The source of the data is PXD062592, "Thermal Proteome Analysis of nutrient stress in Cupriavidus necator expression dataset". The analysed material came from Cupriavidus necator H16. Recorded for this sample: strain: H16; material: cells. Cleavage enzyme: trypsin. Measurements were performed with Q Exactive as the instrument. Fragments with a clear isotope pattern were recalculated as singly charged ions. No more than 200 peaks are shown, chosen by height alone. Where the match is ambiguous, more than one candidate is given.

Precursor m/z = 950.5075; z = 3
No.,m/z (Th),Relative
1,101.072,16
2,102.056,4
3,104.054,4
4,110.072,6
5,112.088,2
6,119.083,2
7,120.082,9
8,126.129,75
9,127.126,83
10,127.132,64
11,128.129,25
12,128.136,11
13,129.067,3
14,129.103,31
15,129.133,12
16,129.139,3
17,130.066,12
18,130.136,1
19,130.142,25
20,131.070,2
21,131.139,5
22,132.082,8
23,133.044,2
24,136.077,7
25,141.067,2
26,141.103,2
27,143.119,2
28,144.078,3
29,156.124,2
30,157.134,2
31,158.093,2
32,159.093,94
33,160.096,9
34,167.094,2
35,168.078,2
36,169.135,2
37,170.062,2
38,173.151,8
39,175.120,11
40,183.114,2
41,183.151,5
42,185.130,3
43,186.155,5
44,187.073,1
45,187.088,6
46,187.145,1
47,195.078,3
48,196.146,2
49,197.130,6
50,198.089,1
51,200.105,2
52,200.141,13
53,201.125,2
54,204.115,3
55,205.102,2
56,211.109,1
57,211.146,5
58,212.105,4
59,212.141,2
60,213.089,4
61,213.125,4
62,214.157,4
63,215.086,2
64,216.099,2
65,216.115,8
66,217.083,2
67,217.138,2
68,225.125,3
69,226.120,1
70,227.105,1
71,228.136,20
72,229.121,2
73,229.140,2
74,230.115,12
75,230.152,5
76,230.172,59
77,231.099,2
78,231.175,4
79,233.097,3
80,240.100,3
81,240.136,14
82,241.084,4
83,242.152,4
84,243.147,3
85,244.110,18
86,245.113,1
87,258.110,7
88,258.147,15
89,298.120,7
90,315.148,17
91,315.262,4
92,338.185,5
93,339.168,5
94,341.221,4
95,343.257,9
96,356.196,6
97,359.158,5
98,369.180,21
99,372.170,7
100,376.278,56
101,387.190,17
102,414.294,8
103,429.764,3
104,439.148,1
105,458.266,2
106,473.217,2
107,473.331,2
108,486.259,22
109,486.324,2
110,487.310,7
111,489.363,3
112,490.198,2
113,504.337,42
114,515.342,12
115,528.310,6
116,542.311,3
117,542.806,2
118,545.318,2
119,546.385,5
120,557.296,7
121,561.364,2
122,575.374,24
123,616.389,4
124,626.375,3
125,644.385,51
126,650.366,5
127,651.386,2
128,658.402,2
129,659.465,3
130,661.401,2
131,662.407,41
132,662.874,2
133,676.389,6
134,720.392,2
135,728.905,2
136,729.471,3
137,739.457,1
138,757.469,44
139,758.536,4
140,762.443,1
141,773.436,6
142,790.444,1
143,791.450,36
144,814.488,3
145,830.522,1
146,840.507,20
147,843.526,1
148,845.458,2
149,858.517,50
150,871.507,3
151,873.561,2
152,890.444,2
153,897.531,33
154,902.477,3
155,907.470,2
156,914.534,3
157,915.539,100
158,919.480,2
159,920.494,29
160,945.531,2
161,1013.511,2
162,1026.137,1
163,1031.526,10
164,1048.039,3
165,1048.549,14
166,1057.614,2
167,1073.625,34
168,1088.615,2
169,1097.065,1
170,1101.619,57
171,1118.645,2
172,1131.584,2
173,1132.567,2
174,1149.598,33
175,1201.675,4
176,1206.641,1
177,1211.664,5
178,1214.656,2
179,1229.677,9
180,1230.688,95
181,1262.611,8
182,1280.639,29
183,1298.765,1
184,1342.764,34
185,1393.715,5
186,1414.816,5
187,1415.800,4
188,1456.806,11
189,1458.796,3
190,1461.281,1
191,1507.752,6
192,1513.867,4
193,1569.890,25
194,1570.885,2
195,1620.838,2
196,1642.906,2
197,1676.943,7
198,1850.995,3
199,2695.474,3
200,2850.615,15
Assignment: [+229.1629]-LATELTGWQINIMTQEESAQK[+229.1629]
Est. probability: 0.99
Elemental formula: C119[13C]8H207N29[15N]2O40S
Precursor mass error: -1.4 ppm
Share of listed intensity explained: 73%
Protein's organism: Cupriavidus necator
Neutral mass: 2848.501 Da
Order not shown by the fragments: none
Peaks accounted for: 376.278 is y(1); 504.337 is y(2); 575.374 is y(3); 662.407 is y(4); 791.450 is y(5); 920.494 is y(6); 1048.549 is y(7); 1149.598 is y(8); 1280.639 is y(9); 1393.715 is y(10); 343.257 is b(1); 414.294 is b(2); 515.342 is b(3); 644.385 is b(4); 757.469 is b(5); 858.517 is b(6); 915.539 is b(7); 1101.619 is b(8); 1229.677 is b(9); 1342.764 is b(10); 1456.806 is b(11); 1569.890 is b(12); 486.324 is y(2)-H2O; 487.310 is y(2)-NH3; 773.436 is y(5)-H2O; 902.477 is y(6)-H2O; 1031.526 is y(7)-NH3; 1131.584 is y(8)-H2O; 1132.567 is y(8)-NH3; 626.375 is b(4)-H2O; 739.457 is b(5)-H2O; 840.507 is b(6)-H2O; 897.531 is b(7)-H2O; 1211.664 is b(9)-H2O; 315.262 is a(1); 616.389 is a(4); 729.471 is a(5); 830.522 is a(6); 1073.625 is a(8); 1201.675 is a(9); 200.105 is int AQ; 200.141 is int IN-CO; 205.102 is int MT-CO; 212.105 is int TQ-H2O; 213.089 is int TE-H2O; 214.157 is int QI-CO; 215.086 is int MT-H2O; 216.115 is int GW-CO; 217.083 is int ES; 228.136 is int IN; 230.115 is int TQ; 231.099 is int TE; 233.097 is int MT; 240.100 is int QE-H2O; 242.152 is int QI; 244.110 is int GW; 258.110 is int QE; 315.148 is int WQ; 341.221 is int INI; 356.196 is int QIN; 359.158 is int TQE; 372.170 is int GWQ; 473.217 is int TGWQ; 490.198 is int MTQE; 101.072 is imm. Q; 102.056 is imm. E; 104.054 is imm. M; 159.093 is imm. W; 230.172 is whole tag; 126.129 is reporter ion; 127.126 is reporter ion; 127.132 is reporter ion; 128.129 is reporter ion; 128.136 is reporter ion; 129.133 is reporter ion; 129.139 is reporter ion; 130.136 is reporter ion; 130.142 is reporter ion; 131.139 is reporter ion; 160.096 is imm. W+i; 229.140 is int IN+i; 231.175 is whole tag+i; 245.113 is int GW+i; 1570.885 is b(12)+i